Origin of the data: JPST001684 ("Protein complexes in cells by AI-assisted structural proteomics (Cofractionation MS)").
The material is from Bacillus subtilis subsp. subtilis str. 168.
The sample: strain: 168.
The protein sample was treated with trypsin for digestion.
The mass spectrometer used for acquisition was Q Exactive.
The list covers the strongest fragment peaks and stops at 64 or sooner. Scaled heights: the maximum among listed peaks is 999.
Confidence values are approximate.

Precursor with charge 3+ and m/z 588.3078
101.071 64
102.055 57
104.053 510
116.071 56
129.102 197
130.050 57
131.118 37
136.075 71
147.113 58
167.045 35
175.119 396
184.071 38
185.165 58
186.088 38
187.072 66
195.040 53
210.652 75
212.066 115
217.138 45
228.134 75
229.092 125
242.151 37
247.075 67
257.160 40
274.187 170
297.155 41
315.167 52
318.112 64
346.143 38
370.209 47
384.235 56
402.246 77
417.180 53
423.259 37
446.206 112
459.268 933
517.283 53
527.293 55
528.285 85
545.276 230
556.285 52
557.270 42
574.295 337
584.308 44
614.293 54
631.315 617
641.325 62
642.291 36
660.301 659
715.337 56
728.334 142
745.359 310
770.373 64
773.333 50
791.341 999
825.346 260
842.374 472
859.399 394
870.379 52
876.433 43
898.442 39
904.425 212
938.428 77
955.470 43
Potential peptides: {"RNIE[Methyl]GGEQSQLNYLK": "35%"}
Ion assignments:
imm(Q): 101.07
imm(E): 102.06
y1-H2O+: 129.10
imm(Y): 136.08
y1+: 147.11
b3+: 384.24
y3+: 423.26
b4+: 527.29
b10++: 557.27
b5+: 584.31
b6+: 641.33
b7+: 770.37
b8+: 898.44